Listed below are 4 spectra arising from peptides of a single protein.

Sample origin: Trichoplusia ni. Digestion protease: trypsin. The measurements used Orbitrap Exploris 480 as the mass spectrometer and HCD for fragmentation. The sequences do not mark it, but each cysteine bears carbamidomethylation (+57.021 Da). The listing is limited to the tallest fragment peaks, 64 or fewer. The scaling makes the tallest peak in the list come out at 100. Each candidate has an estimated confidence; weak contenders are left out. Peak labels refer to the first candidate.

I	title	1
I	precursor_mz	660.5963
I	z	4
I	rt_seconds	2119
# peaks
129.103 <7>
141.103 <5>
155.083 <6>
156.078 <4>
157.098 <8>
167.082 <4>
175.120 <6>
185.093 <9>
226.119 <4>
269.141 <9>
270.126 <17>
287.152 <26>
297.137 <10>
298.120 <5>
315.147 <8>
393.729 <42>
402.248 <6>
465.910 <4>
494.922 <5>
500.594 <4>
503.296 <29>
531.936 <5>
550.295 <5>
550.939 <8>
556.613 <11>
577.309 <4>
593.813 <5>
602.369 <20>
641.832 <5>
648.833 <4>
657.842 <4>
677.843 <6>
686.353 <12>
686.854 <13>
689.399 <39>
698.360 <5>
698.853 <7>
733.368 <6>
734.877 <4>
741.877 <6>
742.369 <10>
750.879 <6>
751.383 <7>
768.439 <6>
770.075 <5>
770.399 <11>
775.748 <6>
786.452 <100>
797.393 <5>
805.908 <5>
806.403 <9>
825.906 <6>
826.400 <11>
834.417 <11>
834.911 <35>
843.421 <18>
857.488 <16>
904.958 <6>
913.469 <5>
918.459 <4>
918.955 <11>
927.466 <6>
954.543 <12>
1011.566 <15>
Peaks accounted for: 175.120 = y1 | 402.248 = y3 | 503.296 = y4 | 602.369 = y5 | 689.399 = y6 | 786.452 = y7 | 393.729 = y7 2+ | 857.488 = y8 | 954.543 = y9 | 1011.566 = y10 | 734.877 = y14 2+ | 775.748 = y22 3+ | 315.147 = b2 | 750.879 = b13 2+ | 843.421 = b15 2+ | 927.466 = b17 2+ | 768.439 = y7-H2O | 297.137 = b2-H2O | 298.120 = b2-NH3 | 577.309 = b10-H2O 2+ | 641.832 = b11-NH3 2+ | 698.360 = b12-H2O 2+ | 698.853 = b12-NH3 2+ | 741.877 = b13-H2O 2+ | 742.369 = b13-NH3 2+ | 805.908 = b14-H2O 2+ | 806.403 = b14-NH3 2+ | 834.417 = b15-H2O 2+ | 834.911 = b15-NH3 2+ | 918.459 = b17-H2O 2+ | 918.955 = b17-NH3 2+ | 287.152 = a2 | 155.083 = PG internal | 157.098 = PS-CO internal | 167.082 = PS-H2O internal | 185.093 = PS internal | 226.119 = GPA internal | 751.383 = b13 2+ isotope
Possible identities:
1) QWPARPGLQHQNSQGPAPSVTLNR (firm, 99%)

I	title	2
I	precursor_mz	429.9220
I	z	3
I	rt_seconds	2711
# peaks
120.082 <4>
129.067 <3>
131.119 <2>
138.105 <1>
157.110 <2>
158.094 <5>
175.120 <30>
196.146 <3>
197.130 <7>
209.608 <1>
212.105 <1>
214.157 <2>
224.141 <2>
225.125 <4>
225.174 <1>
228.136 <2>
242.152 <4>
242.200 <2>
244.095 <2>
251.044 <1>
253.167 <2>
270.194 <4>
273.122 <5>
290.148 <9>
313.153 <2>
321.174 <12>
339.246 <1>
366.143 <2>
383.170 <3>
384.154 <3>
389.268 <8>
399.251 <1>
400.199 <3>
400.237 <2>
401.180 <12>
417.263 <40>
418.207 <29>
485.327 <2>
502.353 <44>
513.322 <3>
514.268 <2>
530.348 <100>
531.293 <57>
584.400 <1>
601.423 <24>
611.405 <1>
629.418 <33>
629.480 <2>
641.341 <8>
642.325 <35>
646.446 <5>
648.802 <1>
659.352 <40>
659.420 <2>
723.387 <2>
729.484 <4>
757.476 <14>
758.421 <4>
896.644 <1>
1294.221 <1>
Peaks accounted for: 175.120 = y1 | 290.148 = y2 | 418.207 = y3 | 209.608 = y3 2+ | 531.293 = y4 | 659.352 = y5 | 758.421 = y6 | 270.194 = b2 | 417.263 = b3 | 530.348 = b4 | 629.418 = b5 | 757.476 = b6 | 157.110 = y1-H2O | 158.094 = y1-NH3 | 273.122 = y2-NH3 | 400.199 = y3-H2O | 401.180 = y3-NH3 | 514.268 = y4-NH3 | 641.341 = y5-H2O | 642.325 = y5-NH3 | 321.174 = y5-H2O 2+ | 253.167 = b2-NH3 | 399.251 = b3-H2O | 400.237 = b3-NH3 | 513.322 = b4-NH3 | 611.405 = b5-H2O | 242.200 = a2 | 389.268 = a3 | 502.353 = a4 | 601.423 = a5 | 729.484 = a6 | 214.157 = QL-CO internal | 228.136 = VQ internal | 242.152 = QL internal | 244.095 = QD internal | 120.082 = imm(F)
Possible identities:
1) RLFLVQLQDR (firm, 99%)

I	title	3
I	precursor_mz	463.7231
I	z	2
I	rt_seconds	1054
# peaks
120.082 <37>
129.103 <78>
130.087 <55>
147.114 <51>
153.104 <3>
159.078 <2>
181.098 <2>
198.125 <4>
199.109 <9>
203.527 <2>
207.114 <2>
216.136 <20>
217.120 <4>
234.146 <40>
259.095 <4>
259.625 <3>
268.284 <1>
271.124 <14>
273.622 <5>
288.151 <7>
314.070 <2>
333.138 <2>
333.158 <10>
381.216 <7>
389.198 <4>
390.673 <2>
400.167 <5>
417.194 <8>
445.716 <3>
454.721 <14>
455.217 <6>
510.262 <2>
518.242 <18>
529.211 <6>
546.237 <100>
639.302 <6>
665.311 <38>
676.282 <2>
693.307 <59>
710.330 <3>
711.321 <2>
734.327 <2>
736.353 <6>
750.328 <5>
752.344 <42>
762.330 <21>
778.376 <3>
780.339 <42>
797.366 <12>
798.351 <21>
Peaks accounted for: 147.114 = y1 | 234.146 = y2 | 381.216 = y3 | 510.262 = y4 | 639.302 = y5 | 288.151 = b2 | 417.194 = b3 | 546.237 = b4 | 273.622 = b4 2+ | 693.307 = b5 | 780.339 = b6 | 390.673 = b6 2+ | 129.103 = y1-H2O | 130.087 = y1-NH3 | 216.136 = y2-H2O | 217.120 = y2-NH3 | 778.376 = y6-NH3 | 271.124 = b2-NH3 | 400.167 = b3-NH3 | 529.211 = b4-NH3 | 676.282 = b5-NH3 | 762.330 = b6-H2O | 389.198 = a3 | 518.242 = a4 | 665.311 = a5 | 752.344 = a6 | 454.721 = precursor-H2O 2+ | 455.217 = precursor-NH3 2+ | 259.095 = EE internal | 120.082 = imm(F)
Possible identities:
1) MREEFSK (firm, 99%)

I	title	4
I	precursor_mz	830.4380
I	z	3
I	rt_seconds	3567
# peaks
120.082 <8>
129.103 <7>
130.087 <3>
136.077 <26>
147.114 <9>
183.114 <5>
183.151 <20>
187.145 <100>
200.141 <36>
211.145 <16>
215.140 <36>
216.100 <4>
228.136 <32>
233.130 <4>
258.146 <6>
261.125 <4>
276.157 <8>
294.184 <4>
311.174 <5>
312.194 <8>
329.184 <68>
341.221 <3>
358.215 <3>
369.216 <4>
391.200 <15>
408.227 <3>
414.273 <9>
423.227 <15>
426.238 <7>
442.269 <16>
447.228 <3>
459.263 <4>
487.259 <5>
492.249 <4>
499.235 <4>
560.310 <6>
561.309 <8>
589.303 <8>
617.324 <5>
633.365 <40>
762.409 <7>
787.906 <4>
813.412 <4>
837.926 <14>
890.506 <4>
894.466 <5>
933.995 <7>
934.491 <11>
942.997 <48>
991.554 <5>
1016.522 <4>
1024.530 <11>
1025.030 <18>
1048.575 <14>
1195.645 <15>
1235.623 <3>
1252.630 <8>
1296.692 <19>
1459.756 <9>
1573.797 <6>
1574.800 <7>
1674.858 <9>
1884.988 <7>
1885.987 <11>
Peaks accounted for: 147.114 = y1 | 276.157 = y2 | 423.227 = y3 | 633.365 = y5 | 762.409 = y6 | 890.506 = y7 | 991.554 = y8 | 1048.575 = y9 | 1195.645 = y10 | 1296.692 = y11 | 1459.756 = y12 | 1573.797 = y13 | 1674.858 = y14 | 837.926 = y14 2+ | 894.466 = y15 2+ | 1884.988 = y16 | 942.997 = y16 2+ | 1024.530 = y17 2+ | 215.140 = b2 | 329.184 = b3 | 442.269 = b4 | 129.103 = y1-H2O | 130.087 = y1-NH3 | 258.146 = y2-H2O | 933.995 = y16-H2O 2+ | 934.491 = y16-NH3 2+ | 311.174 = b3-H2O | 187.145 = a2 | 414.273 = a4 | 183.151 = PL-CO internal | 200.141 = IN-CO internal | 211.145 = PL internal | 216.100 = TN internal | 228.136 = IN internal | 233.130 = YP-CO internal | 261.125 = YP internal | 294.184 = PLT-H2O internal | 312.194 = PLT internal | 341.221 = INL internal | 358.215 = PLF internal | 391.200 = NLY internal | 426.238 = PLTN internal | 487.259 = EPLF internal | 492.249 = LTNY internal | 589.303 = PLTNY internal | 120.082 = imm(F) | 136.077 = imm(Y) | 1025.030 = y17 2+ isotope | 1574.800 = y13 isotope | 1885.987 = y16 isotope
Possible identities:
1) TINLYPLTNYTFGTKEPLFEK (firm, 99%)

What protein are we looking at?
Cleavage and polyadenylation specificity factor subunit 5 (LOC113508922, A0A7E5X3X5).

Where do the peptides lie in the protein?
QWPARPGLQHQNSQGPAPSVTLNR (12-35), TINLYPLTNYTFGTKEPLFEK (36-56), MREEFSK (67-73), RLFLVQLQDR (173-182).

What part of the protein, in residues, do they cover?
Sequence coverage is 27% (62 of 227 residues).